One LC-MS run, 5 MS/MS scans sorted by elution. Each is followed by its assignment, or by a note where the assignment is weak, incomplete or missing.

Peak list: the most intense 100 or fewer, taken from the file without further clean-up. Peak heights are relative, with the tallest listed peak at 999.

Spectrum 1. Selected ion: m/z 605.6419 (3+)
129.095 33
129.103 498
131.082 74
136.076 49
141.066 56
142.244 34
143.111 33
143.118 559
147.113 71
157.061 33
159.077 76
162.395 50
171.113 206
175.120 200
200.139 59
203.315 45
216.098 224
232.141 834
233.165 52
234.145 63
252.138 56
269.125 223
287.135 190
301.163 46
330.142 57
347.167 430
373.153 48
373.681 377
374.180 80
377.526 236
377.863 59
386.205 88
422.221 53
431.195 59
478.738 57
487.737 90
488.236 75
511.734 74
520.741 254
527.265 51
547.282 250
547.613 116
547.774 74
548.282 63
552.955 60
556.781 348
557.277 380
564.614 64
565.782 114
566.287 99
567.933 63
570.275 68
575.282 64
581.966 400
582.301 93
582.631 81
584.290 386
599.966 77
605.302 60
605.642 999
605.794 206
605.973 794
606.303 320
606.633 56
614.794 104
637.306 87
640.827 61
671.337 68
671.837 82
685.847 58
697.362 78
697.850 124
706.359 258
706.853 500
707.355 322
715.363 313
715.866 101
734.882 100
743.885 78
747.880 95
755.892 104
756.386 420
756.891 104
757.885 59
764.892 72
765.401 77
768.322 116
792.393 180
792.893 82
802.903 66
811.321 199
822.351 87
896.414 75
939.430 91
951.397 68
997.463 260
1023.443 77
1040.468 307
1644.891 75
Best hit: ASQVAIDIRDNERN[Deamidated]GR
Confidence: 99%
Alternatives: n/a
Precursor neutral mass: 1813.904 Da
Interpreted peaks: 131.082 a2 | 141.066 b2-H2O | 143.118 internal VA-CO | 159.077 b2 | 171.113 internal VA | 175.120 y1 | 216.098 internal SQ | 232.141 y2 | 252.138 y4++ | 269.125 b3-H2O | 287.135 b3 | 330.142 y3-NH3 | 347.167 y3 | 373.681 y6++ | 374.180 y6++ isotope | 386.205 b4 | 431.195 y7++ | 552.955 y14+++ | 556.781 y9-H2O++ | 557.277 y9-NH3++ | 565.782 y9++ | 566.287 y9++ isotope | 581.966 y15+++ | 582.301 y15+++ isotope | 582.631 y15+++ 2nd isotope | 599.966 precursor-NH3+++ | 605.642 precursor+++ | 605.973 precursor+++ isotope | 606.303 precursor+++ 2nd isotope | 606.633 precursor+++ 3rd isotope | 614.794 y10-NH3++ | 671.337 y11-NH3++ | 671.837 y11-NH3++ isotope | 706.359 y12-H2O++ | 706.853 y12-NH3++ | 707.355 y12-NH3++ isotope | 715.363 y12++ | 715.866 y12++ isotope | 734.882 b13++ | 755.892 y13-H2O++ | 756.386 y13-NH3++ | 756.891 y13-NH3++ isotope | 764.892 y13++ | 792.393 b14++ | 792.893 b14++ isotope

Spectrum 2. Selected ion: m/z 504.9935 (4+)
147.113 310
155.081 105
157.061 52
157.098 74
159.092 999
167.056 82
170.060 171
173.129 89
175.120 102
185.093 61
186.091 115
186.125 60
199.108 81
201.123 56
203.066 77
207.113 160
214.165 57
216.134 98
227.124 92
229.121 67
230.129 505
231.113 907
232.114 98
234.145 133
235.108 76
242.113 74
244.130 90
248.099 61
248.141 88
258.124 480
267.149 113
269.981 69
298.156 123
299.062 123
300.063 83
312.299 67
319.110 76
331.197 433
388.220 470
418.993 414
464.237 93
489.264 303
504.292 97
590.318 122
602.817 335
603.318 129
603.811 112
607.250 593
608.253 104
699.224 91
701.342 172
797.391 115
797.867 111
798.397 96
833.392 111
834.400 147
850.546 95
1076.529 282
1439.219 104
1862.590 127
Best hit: QFFSDWKDKDQTTGPSK selected as M+2
Confidence: 99%
Alternatives: n/a
Precursor neutral mass: 2015.945 Da (M+2 peak)
Interpreted peaks: 147.113 y1 | 155.081 internal GP | 157.098 y3-H2O++ | 159.092 imm(W) | 185.093 internal PS | 203.066 internal SD | 207.113 internal FS-CO | 216.134 y2-H2O | 234.145 y2 | 235.108 internal FS | 242.113 internal GPS | 244.130 internal KD | 248.141 a2 | 258.124 b2-H2O | 331.197 y3 | 388.220 y4 | 464.237 y12+++ | 489.264 y5 | 590.318 y6 | 602.817 y11++ | 603.318 y11++ isotope | 607.250 b5-H2O | 608.253 b5-H2O isotope | 701.342 y7-NH3 | 833.392 y8 | 834.400 y8 isotope | 1076.529 y10

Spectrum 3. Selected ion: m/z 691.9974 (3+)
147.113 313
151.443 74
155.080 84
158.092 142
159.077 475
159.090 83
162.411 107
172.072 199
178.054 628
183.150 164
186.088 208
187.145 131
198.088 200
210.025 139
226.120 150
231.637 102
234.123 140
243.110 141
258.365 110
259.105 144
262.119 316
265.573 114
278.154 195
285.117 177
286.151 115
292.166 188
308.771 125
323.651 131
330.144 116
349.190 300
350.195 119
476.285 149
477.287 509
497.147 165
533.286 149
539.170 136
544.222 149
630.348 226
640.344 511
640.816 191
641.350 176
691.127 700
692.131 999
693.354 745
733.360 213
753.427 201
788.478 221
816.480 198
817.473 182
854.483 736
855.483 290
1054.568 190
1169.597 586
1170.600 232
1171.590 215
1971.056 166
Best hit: ASGNFNANQDAETLYKAMK selected as M+1
Confidence: 98%
Alternatives: n/a
Precursor neutral mass: 2072.970 Da (M+1 peak)
Interpreted peaks: 147.113 y1 | 158.092 internal NA-CO | 159.077 b2 | 172.072 internal GN | 186.088 internal NA | 198.088 b3-H2O | 234.123 internal NF-CO | 243.110 internal NQ | 259.105 internal SGN | 262.119 internal NF | 278.154 y2 | 292.166 internal YK | 330.144 b4 | 349.190 y3 | 350.195 y3 isotope | 476.285 internal LYKA | 477.287 y4 | 640.344 y5 | 640.816 y11-NH3++ | 641.350 y5 isotope | 733.360 y13-NH3++ | 753.427 y6 | 854.483 y7 | 855.483 y7 isotope | 1054.568 y9 | 1169.597 y10 | 1170.600 y10 isotope

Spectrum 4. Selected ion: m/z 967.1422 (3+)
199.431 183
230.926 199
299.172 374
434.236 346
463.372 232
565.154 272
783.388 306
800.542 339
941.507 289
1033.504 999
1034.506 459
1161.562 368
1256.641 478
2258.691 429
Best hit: QAVIVTMDPYQVN[Deamidated]LYQSYTTFTGTR selected as M+2
Confidence: 45%
Alternatives: QAVIVTMDPYQ[Deamidated]VNLYQSYTTFTGTR selected as M+2, probability 5%; QAVIVTMDPYQVNLYQSYTTFTGTR selected as M+3, probability 5%
Precursor neutral mass: 2898.405 Da (M+2 peak)
Interpreted peaks for the first candidate: 299.172 b3 | 434.236 y4 | 783.388 y7 | 1033.504 y9 | 1034.506 y9 isotope | 1161.562 y10

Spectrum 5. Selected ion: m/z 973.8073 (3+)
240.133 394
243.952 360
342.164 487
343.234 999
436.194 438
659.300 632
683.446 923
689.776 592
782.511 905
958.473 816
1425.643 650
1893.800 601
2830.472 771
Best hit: N[Deamidated]GESWQLNSC[Carbamidomethyl]TTAIC[Carbamidomethyl]QDGIVVQLPVK selected as M+1
Confidence: 40%
Alternatives: NGESWQLN[Deamidated]SC[Carbamidomethyl]TTAIC[Carbamidomethyl]QDGIVVQLPVK selected as M+1, probability 10%; NGESWQLNSC[Carbamidomethyl]TTAIC[Carbamidomethyl]Q[Deamidated]DGIVVQLPVK selected as M+1, probability 5%
Precursor neutral mass: 2918.400 Da (M+1 peak)
Interpreted peaks for the first candidate: 343.234 y3 | 683.446 y6 | 782.511 y7

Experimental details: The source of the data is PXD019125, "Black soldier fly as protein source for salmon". The sample analysed here came from Salmo salar. The study tested how diets with graded levels of black soldier fly larvae meal or paste, replacing part of the protein of a fishmeal and plant protein control diet, affect gut health, immune response and the skin mucus proteome of pre-smolt Atlantic salmon. Seven diets (two controls, three larvae meal levels, two larvae paste levels) were fed to triplicate tanks for seven weeks, and skin mucus from three fish per diet was analysed by label-free proteomics. Sample conditions: material: skin mucus; time: 7 weeks of feeding. Digest: trypsin. Mass spectrometer Q Exactive, fragmentation HCD.